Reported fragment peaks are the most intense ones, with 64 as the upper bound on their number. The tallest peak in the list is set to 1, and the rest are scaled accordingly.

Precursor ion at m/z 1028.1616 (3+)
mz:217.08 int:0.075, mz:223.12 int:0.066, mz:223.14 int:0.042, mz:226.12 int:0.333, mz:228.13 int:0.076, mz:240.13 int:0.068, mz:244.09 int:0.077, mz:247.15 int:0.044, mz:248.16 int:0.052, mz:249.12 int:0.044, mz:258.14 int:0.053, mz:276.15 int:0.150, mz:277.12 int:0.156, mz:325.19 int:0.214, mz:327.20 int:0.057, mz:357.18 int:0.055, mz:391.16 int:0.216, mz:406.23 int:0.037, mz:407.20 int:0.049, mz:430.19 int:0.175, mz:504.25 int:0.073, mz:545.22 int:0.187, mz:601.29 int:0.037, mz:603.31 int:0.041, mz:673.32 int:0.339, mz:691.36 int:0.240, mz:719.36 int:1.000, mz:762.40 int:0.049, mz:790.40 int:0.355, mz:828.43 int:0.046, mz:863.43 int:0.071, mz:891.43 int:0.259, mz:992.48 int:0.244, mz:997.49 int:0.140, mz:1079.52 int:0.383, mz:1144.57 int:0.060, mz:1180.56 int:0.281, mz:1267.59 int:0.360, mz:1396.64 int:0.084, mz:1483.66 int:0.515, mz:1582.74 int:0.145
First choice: KEGDDKPQVFENIVSESTSTTAPTS(fo)SATK (confidence 35%) or KEGDDKPQVFENIVSESTSTTAPT(fo)SSATK (confidence 20%) or KEGDDKPQVFENIVSESTSTTAPTSSAT(fo)K (confidence 10%) or KEGDDKPQVFENIVSESTSTTAPTSS(fo)ATK (confidence 10%) or another sequence or form (confidence 25%)
The peaks do not settle the modification site.
Peaks accounted for (best match):
mz:217.08 int:0.075 (int(SE)), mz:223.12 int:0.066 (none), mz:223.14 int:0.042 (none), mz:226.12 int:0.333 (int(PQ)), mz:228.13 int:0.076 (int(QV)), mz:240.13 int:0.068 (b2-H2O), mz:244.09 int:0.077 (int(EN)), mz:247.15 int:0.044 (none), mz:248.16 int:0.052 (y2), mz:249.12 int:0.044 (int(FE-CO)), mz:258.14 int:0.053 (b2), mz:276.15 int:0.150 (none), mz:277.12 int:0.156 (int(FE)), mz:325.19 int:0.214 (int(PQV)), mz:327.20 int:0.057 (int(NIV)), mz:357.18 int:0.055 (int(ENI)), mz:391.16 int:0.216 (int(FEN)), mz:406.23 int:0.037 (y4), mz:407.20 int:0.049 (none), mz:430.19 int:0.175 (b4), mz:504.25 int:0.073 (int(QVFE)), mz:545.22 int:0.187 (b5), mz:601.29 int:0.037 (int(PQVFE)), mz:603.31 int:0.041 (none), mz:673.32 int:0.339 (b6), mz:691.36 int:0.240 (none), mz:719.36 int:1.000 (y7), mz:762.40 int:0.049 (none), mz:790.40 int:0.355 (y8), mz:828.43 int:0.046 (none), mz:863.43 int:0.071 (none), mz:891.43 int:0.259 (y9), mz:992.48 int:0.244 (y10), mz:997.49 int:0.140 (b9), mz:1079.52 int:0.383 (y11), mz:1144.57 int:0.060 (b10), mz:1180.56 int:0.281 (y12), mz:1267.59 int:0.360 (y13), mz:1396.64 int:0.084 (y14), mz:1483.66 int:0.515 (y15), mz:1582.74 int:0.145 (y16)

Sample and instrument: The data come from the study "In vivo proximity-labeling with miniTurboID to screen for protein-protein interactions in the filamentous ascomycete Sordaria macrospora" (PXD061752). Biological source: Sordaria macrospora. Experimental condition: material: mycelium, biotin affinity-enriched proteins; medium: Biomalt maize medium. Proteolysis: trypsin. Spectra were acquired on Q Exactive HF. Charge deconvolution was applied to those fragments whose charge was readable.